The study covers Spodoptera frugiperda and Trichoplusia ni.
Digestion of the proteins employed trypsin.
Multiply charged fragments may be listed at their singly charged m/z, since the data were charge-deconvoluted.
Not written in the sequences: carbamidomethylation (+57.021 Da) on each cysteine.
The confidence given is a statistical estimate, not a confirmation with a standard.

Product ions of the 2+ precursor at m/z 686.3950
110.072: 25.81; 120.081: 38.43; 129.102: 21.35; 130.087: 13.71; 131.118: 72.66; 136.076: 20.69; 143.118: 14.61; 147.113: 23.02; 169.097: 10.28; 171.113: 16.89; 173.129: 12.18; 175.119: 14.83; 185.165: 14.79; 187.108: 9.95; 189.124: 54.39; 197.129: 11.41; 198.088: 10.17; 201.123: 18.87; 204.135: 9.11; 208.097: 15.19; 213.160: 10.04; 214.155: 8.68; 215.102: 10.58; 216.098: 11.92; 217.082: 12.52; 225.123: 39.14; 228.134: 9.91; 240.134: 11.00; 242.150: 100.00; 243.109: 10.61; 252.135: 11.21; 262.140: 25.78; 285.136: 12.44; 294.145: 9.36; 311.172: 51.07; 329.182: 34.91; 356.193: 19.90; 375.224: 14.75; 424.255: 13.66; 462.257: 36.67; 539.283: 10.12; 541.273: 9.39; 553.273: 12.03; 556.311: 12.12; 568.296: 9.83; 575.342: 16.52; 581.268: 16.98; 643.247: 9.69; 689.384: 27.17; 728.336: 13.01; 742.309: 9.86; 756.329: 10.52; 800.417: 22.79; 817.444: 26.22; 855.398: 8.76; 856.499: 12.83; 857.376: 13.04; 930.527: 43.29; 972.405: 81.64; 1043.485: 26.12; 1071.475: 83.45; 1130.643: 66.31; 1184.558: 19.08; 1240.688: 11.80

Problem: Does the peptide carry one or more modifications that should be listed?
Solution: No, nothing to report.

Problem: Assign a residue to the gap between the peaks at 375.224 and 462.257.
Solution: The gap is 87.033, which matches serine (S), residue mass 87.032.

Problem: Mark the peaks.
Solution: y1 (147.113) | y2 (262.140) | y3 (375.224) | y4 (462.257) | y5 (575.342) | y6 (689.384) | y7 (817.444) | y8 (930.527) | y10 (1130.643) | b2 (242.150) | b3 (329.182) | y1-H2O (129.102) | y1-NH3 (130.087) | y7-NH3 (800.417) | y11-H2O (1240.688) | b2-NH3 (225.123) | b3-H2O (311.172) | b4-H2O (424.255) | a2 (214.155) | internal IQN (356.193)

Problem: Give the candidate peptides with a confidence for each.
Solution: IQSIIQNLSLDK - 99%

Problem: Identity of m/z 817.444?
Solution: m/z 817.444 is identified as y7, representing the last 7 residues (QNLSLDK), charge 1+.